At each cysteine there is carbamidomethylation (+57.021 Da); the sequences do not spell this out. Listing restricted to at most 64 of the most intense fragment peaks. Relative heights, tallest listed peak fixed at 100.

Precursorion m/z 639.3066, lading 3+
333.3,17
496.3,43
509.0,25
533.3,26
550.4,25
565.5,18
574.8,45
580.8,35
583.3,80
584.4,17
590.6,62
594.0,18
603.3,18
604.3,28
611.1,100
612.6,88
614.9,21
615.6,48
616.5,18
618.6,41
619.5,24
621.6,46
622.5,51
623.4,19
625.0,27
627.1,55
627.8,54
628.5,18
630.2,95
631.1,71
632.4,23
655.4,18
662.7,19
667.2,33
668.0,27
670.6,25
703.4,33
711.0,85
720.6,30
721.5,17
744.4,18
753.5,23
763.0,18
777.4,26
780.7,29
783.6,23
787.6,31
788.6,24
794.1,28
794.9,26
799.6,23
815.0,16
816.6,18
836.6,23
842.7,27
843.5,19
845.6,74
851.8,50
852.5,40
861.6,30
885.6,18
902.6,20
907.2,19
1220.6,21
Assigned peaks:
- 333.3: y3 +TGR
- 496.3: y4 +Y
- 583.3: y5 +S
- 753.5: y7 +GL
- 603.3: b6
- 1220.6: b12
- 611.1: b12 2+
- 667.2: b13 2+ +L
- 711.0: b14 2+ +S
- 815.0: y15-H2O 2+
- 584.4: y5 13C
Putative IDs:
- IGVFGENESTEGLSYTGR [90%]
PTMs: none; Chemical formula: C82H126N22O31; Precursor error: +1.1 ppm; Explained intensity: 21%; Backbone bonds with an ion: 6 of 17; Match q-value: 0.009; Measured neutral mass: 1914.898 Da; Order taken from the database: I1-E6, N7-E11, T16-R18

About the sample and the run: The sample material stems from Magallana gigas. Experimental condition: material: gill mitochondria; extract: phosphoprotein-enriched mitochondrial proteins. Cleaved with trypsin. MS2 resolution: low (0.5 m/z tolerance).